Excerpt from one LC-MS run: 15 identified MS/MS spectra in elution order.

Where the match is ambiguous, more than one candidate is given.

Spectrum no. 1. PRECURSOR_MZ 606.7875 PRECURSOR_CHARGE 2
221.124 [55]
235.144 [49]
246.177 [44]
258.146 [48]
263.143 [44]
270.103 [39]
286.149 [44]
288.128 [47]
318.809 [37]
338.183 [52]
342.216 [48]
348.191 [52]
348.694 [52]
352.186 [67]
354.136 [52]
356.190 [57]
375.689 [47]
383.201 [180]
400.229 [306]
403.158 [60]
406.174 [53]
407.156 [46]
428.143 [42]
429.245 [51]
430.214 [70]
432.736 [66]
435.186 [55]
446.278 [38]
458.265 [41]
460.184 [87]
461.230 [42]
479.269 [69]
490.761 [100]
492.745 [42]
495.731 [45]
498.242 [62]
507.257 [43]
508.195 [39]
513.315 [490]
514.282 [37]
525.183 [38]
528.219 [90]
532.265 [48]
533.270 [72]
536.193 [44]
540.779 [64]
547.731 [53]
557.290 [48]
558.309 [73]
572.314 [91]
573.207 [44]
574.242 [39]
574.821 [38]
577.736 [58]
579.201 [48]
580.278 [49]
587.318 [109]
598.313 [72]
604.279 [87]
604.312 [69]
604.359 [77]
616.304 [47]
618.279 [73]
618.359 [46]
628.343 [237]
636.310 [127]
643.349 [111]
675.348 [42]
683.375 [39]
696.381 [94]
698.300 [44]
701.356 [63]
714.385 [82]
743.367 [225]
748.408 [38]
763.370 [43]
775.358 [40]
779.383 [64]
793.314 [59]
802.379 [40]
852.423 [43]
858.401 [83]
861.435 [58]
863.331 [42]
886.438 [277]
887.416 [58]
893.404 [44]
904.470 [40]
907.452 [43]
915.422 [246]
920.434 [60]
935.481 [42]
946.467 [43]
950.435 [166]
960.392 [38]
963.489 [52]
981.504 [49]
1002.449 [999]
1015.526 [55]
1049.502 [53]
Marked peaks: 636.31 -> y6 | 893.40 -> y9 +DAA | 950.44 -> y10 +G | 263.14 -> b2 +VY | 435.19 -> b4 +GD | 572.31 -> y6-CH4SO | 643.35 -> y7-CH4SO | 714.39 -> y8-CH4SO | 886.44 -> y10-CH4SO | 1049.50 -> y11-CH4SO | 235.14 -> a2
Candidate: VYGDAAGSM(ox)LGR, 0.90
Mods: oxidation on M9
Calculated monoisotopic mass: 1211.5605 Da
Matched intensity: 13%

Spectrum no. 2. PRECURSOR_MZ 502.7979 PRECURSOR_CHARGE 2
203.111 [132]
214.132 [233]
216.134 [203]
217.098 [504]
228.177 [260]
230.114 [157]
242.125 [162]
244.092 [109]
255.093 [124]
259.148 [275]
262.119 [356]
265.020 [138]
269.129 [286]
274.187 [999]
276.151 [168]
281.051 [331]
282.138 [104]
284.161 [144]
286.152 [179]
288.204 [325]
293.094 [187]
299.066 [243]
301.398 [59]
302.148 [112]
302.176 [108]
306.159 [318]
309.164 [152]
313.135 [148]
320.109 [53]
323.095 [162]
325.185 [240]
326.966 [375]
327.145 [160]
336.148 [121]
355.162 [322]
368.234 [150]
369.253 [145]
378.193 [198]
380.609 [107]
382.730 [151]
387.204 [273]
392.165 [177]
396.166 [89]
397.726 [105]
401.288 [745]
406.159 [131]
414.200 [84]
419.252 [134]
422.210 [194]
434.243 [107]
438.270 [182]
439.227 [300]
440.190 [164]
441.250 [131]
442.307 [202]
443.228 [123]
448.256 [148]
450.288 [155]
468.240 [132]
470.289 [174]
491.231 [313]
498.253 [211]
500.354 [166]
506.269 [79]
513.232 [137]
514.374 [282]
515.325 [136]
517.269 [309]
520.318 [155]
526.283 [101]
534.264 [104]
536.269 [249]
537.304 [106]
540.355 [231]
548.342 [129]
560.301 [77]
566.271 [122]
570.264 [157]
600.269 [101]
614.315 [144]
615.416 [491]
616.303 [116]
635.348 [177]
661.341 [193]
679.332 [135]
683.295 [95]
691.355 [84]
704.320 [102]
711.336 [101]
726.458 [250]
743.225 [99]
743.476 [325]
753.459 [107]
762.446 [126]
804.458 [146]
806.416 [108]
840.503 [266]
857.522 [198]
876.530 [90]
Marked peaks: 288.20 -> y2 +LR | 401.29 -> y3 +I | 514.37 -> y4 +L | 615.42 -> y5 +T | 743.48 -> y6 +Q | 857.52 -> y7 +N | 262.12 -> b2 +FN | 491.23 -> b4 +QT | 726.46 -> y6-NH3 | 840.50 -> y7-NH3
Candidate: FNQTLILR, 0.99
Mods: none
Calculated monoisotopic mass: 1003.5815 Da
Matched intensity: 19%

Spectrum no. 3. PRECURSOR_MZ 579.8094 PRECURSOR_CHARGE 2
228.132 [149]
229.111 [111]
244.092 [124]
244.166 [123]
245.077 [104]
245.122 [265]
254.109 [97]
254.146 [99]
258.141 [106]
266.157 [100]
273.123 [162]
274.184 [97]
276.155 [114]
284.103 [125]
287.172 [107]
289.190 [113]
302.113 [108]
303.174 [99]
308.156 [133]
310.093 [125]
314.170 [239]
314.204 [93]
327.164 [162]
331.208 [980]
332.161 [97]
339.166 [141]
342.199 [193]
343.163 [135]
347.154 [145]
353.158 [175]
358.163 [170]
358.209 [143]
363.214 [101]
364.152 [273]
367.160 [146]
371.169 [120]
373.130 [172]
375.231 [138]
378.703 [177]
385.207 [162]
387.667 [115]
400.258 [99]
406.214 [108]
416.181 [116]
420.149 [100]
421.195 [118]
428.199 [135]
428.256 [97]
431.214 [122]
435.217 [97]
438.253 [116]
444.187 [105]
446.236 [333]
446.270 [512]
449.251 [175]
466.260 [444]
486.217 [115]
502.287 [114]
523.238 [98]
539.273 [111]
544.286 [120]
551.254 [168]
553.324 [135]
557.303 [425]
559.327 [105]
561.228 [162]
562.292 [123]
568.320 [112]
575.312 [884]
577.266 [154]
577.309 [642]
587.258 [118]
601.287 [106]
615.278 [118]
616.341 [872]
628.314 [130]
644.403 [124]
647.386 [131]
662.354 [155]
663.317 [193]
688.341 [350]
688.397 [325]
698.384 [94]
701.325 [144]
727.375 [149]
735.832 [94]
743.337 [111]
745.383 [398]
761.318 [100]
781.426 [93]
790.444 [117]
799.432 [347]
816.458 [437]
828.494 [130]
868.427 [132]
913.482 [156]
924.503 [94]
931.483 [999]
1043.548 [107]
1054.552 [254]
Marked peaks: 375.23 -> y3 +LSR | 446.27 -> y4 +A | 575.31 -> y5 +E | 688.40 -> y6 +L | 816.46 -> y7 +Q | 931.48 -> y8 +D | 228.13 -> b2 +NL | 343.16 -> b3 +D | 245.12 -> y2-NH3 | 358.21 -> y3-NH3 | 428.26 -> y4-H2O | 557.30 -> y5-H2O | 799.43 -> y7-NH3 | 913.48 -> y8-H2O | 314.17 -> int. LEA | 486.22 -> int. DQLE
Candidate: NLDQLEALSR, 0.99
Mods: none
Calculated monoisotopic mass: 1157.6041 Da
Matched intensity: 28%
Probably mixed in: AKVEEMDWEGIDGVR/3 at m/z 578.61, with 331.21 -> y3 | 446.24 -> y4 | 616.34 -> y6 | 745.38 -> y7

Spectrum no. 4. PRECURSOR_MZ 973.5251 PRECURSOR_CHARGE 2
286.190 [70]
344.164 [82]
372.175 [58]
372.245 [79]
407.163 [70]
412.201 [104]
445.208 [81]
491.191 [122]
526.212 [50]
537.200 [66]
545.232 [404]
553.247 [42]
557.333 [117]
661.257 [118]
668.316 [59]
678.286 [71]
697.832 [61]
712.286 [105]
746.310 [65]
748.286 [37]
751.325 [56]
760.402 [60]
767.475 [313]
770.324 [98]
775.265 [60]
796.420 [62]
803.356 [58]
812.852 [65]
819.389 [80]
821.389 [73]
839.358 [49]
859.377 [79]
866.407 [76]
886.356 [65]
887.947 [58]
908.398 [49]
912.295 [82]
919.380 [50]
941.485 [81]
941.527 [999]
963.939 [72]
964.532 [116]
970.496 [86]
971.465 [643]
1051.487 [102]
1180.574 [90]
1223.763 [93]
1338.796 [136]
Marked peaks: 557.33 -> y5 | 767.48 -> y7 +PI | 1223.76 -> y11 | 1338.80 -> y12 +D | 1051.49 -> b9 | 344.16 -> b3-CH4SO | 491.19 -> b4-H2O | 941.53 -> prec-CH4SO^2 | 964.53 -> prec-H2O^2
Candidate: M(ox)M(ox)LTVDQSLKPISVPVR, 0.90
Mods: oxidation on M1 and oxidation on M2
Calculated monoisotopic mass: 1945.0377 Da
Matched intensity: 36%

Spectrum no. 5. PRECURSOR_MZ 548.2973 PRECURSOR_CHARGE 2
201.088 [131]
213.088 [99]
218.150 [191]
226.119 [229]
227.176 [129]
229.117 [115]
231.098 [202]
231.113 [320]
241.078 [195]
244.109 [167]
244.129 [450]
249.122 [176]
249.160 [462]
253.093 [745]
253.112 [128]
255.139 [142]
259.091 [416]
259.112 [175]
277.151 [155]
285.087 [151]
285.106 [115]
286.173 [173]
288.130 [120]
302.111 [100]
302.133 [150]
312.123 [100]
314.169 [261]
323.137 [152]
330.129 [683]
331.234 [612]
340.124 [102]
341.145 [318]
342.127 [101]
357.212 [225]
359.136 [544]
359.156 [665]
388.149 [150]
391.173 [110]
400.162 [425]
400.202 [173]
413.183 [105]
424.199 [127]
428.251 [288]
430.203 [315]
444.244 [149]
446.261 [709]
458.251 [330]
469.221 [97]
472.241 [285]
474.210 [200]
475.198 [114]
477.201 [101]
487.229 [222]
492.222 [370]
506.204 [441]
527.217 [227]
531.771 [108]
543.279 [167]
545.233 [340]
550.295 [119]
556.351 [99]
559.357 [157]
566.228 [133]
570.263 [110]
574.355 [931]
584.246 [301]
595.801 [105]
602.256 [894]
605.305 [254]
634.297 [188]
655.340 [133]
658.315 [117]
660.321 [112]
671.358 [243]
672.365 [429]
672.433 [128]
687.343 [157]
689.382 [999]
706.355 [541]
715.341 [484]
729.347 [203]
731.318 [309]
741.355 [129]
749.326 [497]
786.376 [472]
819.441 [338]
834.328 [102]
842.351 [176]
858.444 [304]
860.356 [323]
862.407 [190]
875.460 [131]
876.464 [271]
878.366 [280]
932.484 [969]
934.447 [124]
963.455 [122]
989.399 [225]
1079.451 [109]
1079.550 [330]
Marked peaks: 492.22 -> y4 | 605.31 -> y5 +L | 706.36 -> y6 +T | 819.44 -> y7 +I | 277.15 -> b2 +YL | 474.21 -> y4-H2O | 475.20 -> y4-NH3 | 458.25 -> y8-NH3^2 | 249.16 -> a2
Candidate: YLITLAMDR, 0.90
Mods: none
Calculated monoisotopic mass: 1094.5794 Da
Matched intensity: 10%

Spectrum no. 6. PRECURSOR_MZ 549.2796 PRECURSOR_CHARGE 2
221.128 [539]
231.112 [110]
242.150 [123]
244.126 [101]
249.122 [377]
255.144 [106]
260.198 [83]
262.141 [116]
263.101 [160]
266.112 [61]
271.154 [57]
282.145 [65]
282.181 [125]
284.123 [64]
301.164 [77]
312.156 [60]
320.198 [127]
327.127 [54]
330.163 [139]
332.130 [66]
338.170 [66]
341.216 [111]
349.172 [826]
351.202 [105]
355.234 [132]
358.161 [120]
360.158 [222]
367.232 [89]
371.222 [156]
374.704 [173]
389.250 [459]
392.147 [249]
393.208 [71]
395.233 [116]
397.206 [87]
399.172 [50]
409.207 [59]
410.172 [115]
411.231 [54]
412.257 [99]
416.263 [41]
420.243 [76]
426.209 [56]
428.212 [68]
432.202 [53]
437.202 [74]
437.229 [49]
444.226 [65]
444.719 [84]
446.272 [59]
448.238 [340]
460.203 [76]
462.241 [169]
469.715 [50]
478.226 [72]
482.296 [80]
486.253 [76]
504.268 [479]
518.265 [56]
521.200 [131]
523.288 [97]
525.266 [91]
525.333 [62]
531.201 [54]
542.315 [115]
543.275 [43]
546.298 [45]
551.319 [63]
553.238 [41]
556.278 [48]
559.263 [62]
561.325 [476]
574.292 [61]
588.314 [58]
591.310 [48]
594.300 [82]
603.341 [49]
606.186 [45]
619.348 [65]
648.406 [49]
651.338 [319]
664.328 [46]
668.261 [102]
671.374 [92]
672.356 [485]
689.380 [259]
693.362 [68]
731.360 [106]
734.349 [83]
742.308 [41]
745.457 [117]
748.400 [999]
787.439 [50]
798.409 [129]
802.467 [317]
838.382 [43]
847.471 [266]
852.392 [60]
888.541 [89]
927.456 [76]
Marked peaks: 260.20 -> y2 +LK | 504.27 -> y4 +DE | 651.34 -> y5 +F | 798.41 -> y6 +F | 927.46 -> y7 +E | 594.30 -> b5 | 486.25 -> y4-H2O | 244.13 -> y4-NH3^2 | 282.15 -> b3-H2O
Candidate: AVEFFDELK, 0.90
Mods: none
Calculated monoisotopic mass: 1096.5441 Da
Matched intensity: 10%

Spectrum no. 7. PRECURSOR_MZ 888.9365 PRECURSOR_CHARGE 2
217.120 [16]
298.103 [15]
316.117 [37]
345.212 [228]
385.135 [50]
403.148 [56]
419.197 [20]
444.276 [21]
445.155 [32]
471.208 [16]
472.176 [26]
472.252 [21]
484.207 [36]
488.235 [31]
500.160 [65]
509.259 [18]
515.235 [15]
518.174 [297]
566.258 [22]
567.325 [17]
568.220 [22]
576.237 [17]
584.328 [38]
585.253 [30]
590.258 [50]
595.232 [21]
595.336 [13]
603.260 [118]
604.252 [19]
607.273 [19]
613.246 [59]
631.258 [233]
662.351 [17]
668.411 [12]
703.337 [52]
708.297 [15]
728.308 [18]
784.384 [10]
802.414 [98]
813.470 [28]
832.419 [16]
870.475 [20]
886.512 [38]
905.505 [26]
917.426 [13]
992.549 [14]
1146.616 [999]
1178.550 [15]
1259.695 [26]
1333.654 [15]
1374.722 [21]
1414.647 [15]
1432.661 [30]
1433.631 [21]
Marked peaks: 345.21 -> y3 +PTK | 444.28 -> y4 +V | 905.51 -> y8 | 992.55 -> y9 +S | 1146.62 -> y11 +PG | 1259.70 -> y12 +I | 1374.72 -> y13 +D | 403.15 -> b4 | 518.17 -> b5 +D | 631.26 -> b6 +I | 728.31 -> b7 +P | 1432.66 -> b14 | 385.14 -> b4-H2O | 500.16 -> b5-H2O | 613.25 -> b6-H2O | 1414.65 -> b14-H2O | 603.26 -> a6 | 590.26 -> int. PGSSFN
Candidate: DSAEDIPGSSFNLVPTK, 0.99
Mods: none
Calculated monoisotopic mass: 1775.8578 Da
Matched intensity: 73%

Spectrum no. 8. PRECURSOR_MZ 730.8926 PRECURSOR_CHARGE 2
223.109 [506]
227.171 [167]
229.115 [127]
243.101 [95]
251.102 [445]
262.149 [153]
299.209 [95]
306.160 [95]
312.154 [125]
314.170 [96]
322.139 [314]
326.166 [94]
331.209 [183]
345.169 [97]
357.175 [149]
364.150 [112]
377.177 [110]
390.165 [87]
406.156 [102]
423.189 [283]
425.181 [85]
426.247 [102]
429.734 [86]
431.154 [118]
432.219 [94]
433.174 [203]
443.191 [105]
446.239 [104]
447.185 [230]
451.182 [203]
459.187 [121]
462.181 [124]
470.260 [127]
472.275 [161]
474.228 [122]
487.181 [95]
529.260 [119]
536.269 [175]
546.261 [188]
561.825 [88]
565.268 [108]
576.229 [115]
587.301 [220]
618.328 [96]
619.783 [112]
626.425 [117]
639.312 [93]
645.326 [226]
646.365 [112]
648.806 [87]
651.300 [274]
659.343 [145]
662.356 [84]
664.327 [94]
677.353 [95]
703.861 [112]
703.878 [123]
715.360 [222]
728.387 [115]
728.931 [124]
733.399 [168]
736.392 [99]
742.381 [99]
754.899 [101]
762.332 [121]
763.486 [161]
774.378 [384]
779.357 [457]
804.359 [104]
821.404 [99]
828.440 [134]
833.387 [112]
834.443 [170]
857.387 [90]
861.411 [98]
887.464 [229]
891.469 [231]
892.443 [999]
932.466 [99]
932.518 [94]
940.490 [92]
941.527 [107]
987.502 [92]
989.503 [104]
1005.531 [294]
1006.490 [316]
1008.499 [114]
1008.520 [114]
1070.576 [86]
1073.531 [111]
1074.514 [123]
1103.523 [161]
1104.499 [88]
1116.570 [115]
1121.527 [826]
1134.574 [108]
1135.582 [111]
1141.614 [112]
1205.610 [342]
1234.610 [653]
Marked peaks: 306.16 -> y2 +MR | 646.37 -> y5 +NIL | 733.40 -> y6 +S | 834.44 -> y7 +T | 891.47 -> y8 +G | 446.24 -> y8^2 | 1006.49 -> y9 +D | 1121.53 -> y10 +D | 1234.61 -> y11 +L | 227.17 -> b2 +IL | 728.39 -> b7 | 1103.52 -> y10-H2O | 1104.50 -> y10-NH3
Candidate: ILLDDGTSNILMR, 0.99
Mods: none
Calculated monoisotopic mass: 1459.7705 Da
Matched intensity: 19%

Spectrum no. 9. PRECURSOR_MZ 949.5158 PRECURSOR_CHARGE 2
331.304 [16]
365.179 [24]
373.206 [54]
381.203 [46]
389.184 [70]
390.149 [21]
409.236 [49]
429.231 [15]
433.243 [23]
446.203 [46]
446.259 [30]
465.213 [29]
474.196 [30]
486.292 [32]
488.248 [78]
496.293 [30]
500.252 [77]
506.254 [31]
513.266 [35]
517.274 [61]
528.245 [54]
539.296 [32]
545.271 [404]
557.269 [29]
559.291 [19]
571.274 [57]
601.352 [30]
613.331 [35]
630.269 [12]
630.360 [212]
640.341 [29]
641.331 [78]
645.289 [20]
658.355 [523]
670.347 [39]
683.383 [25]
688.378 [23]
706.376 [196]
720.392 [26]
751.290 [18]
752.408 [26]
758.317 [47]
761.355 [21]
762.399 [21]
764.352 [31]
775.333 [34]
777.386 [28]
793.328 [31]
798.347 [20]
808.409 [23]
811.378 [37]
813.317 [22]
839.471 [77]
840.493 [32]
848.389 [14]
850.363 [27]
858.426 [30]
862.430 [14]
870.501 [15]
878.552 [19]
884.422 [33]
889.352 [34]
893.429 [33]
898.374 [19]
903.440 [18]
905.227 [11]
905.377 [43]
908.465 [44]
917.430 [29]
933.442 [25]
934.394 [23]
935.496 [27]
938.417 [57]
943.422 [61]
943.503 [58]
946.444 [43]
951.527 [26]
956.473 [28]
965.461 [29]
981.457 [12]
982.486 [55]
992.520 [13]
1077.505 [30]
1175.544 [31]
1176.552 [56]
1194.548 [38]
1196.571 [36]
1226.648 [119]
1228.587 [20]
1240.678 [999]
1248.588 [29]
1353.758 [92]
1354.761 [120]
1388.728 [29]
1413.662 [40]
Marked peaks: 943.50 -> y8 | 1240.68 -> y11 +PIS | 1353.76 -> y12 +I | 839.47 -> y15^2 +PQV | 446.20 -> b4 | 545.27 -> b5 +V | 658.36 -> b6 +I | 528.25 -> b5-NH3 | 640.34 -> b6-H2O | 641.33 -> b6-NH3 | 517.27 -> a5 | 630.36 -> a6 | 1354.76 -> y12 iso1
Candidate: YGPQVIPISPDQIETLK, 0.90
Mods: none
Calculated monoisotopic mass: 1897.0197 Da
Matched intensity: 49%

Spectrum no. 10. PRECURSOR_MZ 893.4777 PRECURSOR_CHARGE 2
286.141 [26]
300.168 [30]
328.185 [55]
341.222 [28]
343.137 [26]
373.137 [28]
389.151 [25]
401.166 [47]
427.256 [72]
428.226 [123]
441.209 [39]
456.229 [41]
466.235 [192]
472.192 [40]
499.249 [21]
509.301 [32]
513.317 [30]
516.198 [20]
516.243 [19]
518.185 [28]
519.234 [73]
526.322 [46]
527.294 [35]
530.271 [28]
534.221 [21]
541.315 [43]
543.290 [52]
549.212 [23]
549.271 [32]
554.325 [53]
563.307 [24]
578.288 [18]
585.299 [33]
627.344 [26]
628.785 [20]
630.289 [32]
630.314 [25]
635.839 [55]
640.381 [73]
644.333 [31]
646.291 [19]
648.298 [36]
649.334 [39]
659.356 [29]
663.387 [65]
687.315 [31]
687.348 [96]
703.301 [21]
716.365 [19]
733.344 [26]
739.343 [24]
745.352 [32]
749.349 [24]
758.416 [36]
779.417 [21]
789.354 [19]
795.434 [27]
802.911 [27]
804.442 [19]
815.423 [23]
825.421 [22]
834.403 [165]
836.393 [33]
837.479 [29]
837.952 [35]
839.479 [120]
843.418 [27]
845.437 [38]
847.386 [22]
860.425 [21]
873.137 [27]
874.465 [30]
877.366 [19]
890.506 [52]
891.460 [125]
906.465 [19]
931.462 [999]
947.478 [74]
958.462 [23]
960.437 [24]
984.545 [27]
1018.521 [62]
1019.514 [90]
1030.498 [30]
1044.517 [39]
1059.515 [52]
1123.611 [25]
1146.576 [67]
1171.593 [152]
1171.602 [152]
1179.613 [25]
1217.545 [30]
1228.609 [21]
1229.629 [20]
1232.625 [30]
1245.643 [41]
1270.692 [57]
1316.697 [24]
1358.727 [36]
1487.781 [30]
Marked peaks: 733.34 -> y7 | 834.40 -> y8 +T | 947.48 -> y9 +I | 1018.52 -> y10 +A | 1146.58 -> y11 +Q | 1245.64 -> y12 +V | 1358.73 -> y13 +L | 300.17 -> b2 +IW | 428.23 -> b3 +Q | 541.32 -> b4 +L | 640.38 -> b5 +V | 839.48 -> b7 +QA | 1228.61 -> y12-NH3 | 513.32 -> a4
Candidate: IWQLVQAITGEDSAVR, 0.99
Mods: none
Calculated monoisotopic mass: 1784.9421 Da
Matched intensity: 17%

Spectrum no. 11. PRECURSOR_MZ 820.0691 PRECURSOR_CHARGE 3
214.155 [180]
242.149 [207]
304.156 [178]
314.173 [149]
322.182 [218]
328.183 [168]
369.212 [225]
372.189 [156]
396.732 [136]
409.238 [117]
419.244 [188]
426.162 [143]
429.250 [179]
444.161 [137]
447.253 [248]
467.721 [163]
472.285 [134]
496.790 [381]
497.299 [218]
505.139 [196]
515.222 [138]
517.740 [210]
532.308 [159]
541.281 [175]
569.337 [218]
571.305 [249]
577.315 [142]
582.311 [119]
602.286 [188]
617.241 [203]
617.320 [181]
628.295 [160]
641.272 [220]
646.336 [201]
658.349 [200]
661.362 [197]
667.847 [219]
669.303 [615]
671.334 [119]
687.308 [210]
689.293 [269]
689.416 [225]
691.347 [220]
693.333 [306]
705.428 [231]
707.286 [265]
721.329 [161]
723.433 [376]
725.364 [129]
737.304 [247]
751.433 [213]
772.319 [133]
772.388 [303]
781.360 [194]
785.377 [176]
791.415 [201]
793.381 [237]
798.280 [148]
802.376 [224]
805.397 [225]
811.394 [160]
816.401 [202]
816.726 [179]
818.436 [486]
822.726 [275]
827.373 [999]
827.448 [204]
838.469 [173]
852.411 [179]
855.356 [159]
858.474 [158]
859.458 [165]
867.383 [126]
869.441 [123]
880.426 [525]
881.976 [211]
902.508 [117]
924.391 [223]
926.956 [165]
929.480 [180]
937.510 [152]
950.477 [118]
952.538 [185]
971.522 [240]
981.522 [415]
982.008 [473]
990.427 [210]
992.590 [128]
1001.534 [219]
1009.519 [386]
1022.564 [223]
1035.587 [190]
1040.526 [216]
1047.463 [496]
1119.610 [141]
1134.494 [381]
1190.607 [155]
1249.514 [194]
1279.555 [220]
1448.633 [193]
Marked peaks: 304.16 -> y2 +ER | 669.30 -> y5 +SMF | 827.37 -> y7 +GT | 990.43 -> y8 +Y | 1047.46 -> y9 +G | 1134.49 -> y10 +S | 1249.51 -> y11 +D | 689.29 -> y12^2 +Q | 1448.63 -> y13 +A | 242.15 -> b2 +QL | 723.43 -> b7 | 515.22 -> y9-H2O^2 | 322.18 -> b3-NH3 | 705.43 -> b7-H2O | 992.59 -> b10-H2O | 214.16 -> a2 | 369.21 -> int. PATV
Candidate: QLPATVISTVAQDSGYGTSMFER, 0.98
Mods: none
Calculated monoisotopic mass: 2457.1846 Da
Matched intensity: 24%

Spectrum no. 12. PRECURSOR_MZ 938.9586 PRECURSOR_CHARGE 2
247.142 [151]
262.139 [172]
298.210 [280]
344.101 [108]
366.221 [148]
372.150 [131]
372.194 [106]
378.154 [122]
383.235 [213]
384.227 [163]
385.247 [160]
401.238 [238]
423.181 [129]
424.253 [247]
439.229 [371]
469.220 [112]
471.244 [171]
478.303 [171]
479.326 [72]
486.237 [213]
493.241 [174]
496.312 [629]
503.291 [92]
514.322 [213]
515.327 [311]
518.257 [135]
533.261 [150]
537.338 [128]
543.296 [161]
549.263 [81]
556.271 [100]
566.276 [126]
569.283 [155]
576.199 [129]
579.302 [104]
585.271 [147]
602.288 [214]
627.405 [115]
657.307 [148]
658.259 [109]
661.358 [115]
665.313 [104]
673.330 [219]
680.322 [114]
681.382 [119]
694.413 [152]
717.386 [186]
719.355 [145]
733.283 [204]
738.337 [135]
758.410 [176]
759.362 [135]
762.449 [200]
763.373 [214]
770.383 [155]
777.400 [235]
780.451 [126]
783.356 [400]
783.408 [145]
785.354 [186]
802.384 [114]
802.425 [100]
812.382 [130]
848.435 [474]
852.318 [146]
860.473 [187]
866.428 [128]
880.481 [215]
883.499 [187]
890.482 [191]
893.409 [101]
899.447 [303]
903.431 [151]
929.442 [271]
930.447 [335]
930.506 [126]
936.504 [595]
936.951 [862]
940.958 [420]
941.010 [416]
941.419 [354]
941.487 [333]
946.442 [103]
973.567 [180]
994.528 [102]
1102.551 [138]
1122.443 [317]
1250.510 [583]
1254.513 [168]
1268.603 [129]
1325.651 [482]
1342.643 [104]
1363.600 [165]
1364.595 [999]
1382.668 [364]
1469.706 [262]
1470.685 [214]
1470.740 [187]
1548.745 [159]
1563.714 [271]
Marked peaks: 533.26 -> y5 | 1122.44 -> y9 | 1250.51 -> y10 +Q | 1363.60 -> y11 +I | 1563.71 -> y13 +SL | 401.24 -> b4 | 514.32 -> b5 +L | 627.41 -> b6 +I | 383.24 -> b4-H2O | 496.31 -> b5-H2O | 930.45 -> prec-NH3^2
Candidate: SLLSLIQNC(cam)WESDPSK, 0.90
Mods: carbamidomethylation on C9
Calculated monoisotopic mass: 1875.9037 Da
Matched intensity: 15%

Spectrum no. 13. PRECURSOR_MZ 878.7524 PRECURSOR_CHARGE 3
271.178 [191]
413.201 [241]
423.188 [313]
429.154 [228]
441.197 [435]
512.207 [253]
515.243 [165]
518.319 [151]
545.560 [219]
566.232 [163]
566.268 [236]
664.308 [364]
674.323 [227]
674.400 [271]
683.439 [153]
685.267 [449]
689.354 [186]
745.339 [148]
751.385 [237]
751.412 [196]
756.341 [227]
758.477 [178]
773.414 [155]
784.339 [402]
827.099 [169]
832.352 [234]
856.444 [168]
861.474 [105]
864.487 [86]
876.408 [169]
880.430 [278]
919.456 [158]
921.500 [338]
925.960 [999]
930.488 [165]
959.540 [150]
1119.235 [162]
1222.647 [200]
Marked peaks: 864.49 -> y7 | 921.50 -> y8 +G | 1222.65 -> y11 +AMV | 925.96 -> y17^2 | 441.20 -> b4 | 685.27 -> b6 +ED | 784.34 -> b7 +V | 423.19 -> b4-H2O | 413.20 -> a4 | 756.34 -> a7 | 429.15 -> int. PC(cam)GN
Candidate: (pyro)-QETVEDVPC(cam)GNTVAMVGLDQFITK, 0.90
Mods: cyclisation to pyroglutamate on the N-terminus and carbamidomethylation on C9
Calculated monoisotopic mass: 2633.2353 Da
Matched intensity: 43%

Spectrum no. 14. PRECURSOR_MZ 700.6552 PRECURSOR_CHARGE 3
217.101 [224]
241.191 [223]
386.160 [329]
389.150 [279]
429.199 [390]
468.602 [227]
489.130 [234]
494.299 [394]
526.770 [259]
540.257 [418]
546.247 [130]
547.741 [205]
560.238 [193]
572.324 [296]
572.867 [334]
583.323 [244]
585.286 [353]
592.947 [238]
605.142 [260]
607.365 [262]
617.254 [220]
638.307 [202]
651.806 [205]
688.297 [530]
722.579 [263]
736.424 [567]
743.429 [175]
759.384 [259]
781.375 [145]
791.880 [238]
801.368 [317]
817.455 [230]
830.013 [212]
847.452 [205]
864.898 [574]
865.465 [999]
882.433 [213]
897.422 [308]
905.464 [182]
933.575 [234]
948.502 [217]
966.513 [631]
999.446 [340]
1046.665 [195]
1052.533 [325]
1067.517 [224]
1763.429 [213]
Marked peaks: 905.46 -> y7 | 1052.53 -> y8 +F | 526.77 -> y8^2 | 864.90 -> y13^2
Candidate: ELEM(ox)DDWLFDFAHLFR, 0.90
Mods: oxidation on M4
Calculated monoisotopic mass: 2098.9459 Da
Matched intensity: 10%
Probably mixed in: ADLEMQIESLTEELAYLK/3 at m/z 699.35, with 429.20 -> b4 | 494.30 -> y4 | 560.24 -> b5 | 688.30 -> b6 | 736.42 -> y6 | 865.47 -> y7 | 966.51 -> y8

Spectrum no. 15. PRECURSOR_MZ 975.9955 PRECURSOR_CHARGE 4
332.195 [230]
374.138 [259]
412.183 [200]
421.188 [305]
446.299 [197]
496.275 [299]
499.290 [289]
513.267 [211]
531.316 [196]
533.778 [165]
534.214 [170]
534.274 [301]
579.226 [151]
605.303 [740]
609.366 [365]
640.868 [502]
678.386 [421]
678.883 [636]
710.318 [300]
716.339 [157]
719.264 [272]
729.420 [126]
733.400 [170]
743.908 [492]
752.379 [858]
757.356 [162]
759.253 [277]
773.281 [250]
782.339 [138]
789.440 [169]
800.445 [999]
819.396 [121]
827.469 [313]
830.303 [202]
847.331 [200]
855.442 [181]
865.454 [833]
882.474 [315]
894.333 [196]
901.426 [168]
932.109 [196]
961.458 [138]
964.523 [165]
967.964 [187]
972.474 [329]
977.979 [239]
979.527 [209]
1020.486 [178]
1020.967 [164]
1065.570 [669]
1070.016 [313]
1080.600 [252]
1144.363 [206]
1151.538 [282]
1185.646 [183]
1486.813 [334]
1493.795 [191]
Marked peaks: 421.19 -> y3 +MDR | 534.27 -> y4 +L | 605.30 -> y5 +A | 752.38 -> y6 +F | 865.45 -> y7 +I | 1065.57 -> y9 +SI | 1020.49 -> y18^2 | 1070.02 -> y19^2 +V | 1151.54 -> y20^2 +Y | 496.28 -> b5 | 609.37 -> b6 +I | 827.47 -> b8 +AF | 1185.65 -> b12 | 1486.81 -> b15 +LGM | 1080.60 -> b11-H2O | 332.20 -> int. IAF
Candidate: APLDVIAFASLSLGMIYVGSC(cam)NEEVAQSIIFALMDR, 0.90
Mods: carbamidomethylation on C21
Calculated monoisotopic mass: 3899.9512 Da
Matched intensity: 38%
Source protein: 26S proteasome non-ATPase regulatory subunit 2 homolog A (RPN1A, Q9SIV2)
Organism: Arabidopsis thaliana

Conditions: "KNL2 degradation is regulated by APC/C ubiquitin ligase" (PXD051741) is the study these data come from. Sample species: Arabidopsis thaliana. Experimental condition: extract: IgG bead affinity purification, in-gel tryptic digest. The enzyme used for digestion was trypsin. Mass spectrometer: maXis.